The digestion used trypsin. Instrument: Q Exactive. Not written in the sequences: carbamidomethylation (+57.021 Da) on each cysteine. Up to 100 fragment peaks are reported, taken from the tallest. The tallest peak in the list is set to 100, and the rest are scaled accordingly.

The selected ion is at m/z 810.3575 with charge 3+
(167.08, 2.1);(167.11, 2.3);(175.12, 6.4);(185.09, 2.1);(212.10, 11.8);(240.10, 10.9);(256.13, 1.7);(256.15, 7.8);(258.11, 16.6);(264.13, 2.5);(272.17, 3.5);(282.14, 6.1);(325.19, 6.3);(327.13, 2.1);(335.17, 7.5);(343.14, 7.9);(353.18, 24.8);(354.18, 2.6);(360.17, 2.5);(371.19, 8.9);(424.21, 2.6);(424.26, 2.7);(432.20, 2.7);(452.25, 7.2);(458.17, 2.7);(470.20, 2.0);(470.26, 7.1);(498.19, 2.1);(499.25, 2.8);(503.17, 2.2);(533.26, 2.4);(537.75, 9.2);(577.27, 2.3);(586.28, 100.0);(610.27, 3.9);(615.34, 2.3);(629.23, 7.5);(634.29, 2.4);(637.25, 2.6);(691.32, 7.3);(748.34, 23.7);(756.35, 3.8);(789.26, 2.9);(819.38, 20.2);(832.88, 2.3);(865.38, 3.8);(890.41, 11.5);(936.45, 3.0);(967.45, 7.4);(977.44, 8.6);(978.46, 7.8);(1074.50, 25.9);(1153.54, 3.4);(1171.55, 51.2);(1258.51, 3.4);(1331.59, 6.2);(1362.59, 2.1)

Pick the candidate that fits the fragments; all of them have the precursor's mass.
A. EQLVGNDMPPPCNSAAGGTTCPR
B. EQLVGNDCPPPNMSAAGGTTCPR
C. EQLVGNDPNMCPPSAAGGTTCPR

C (EQLVGNDPNMCPPSAAGGTTCPR). b and y ion matches: 14 for A, 14 for B and 21 for C.

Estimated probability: 99%
Peaks accounted for: 175.12: y1; 272.17: y2; 432.20: y3; 533.26: y4; 634.29: y5; 691.32: y6; 748.34: y7; 819.38: y8; 890.41: y9; 977.44: y10; 1074.50: y11; 537.75: y11++; 1171.55: y12; 586.28: y12++; 1331.59: y13; 258.11: b2; 371.19: b3; 470.26: b4; 756.35: b7; 967.45: b9; 1258.51: b11; 1153.54: y12-H2O; 577.27: y12-H2O++; 240.10: b2-H2O; 353.18: b3-H2O; 452.25: b4-H2O; 167.08: int. PS-H2O; 185.09: int. PS; 212.10: int. PN; 256.13: int. PSA; 264.13: int. PPS-H2O; 282.14: int. PPS; 327.13: int. NDP; 343.14: int. PNM; 458.17: int. DPNM; 503.17: int. PNMC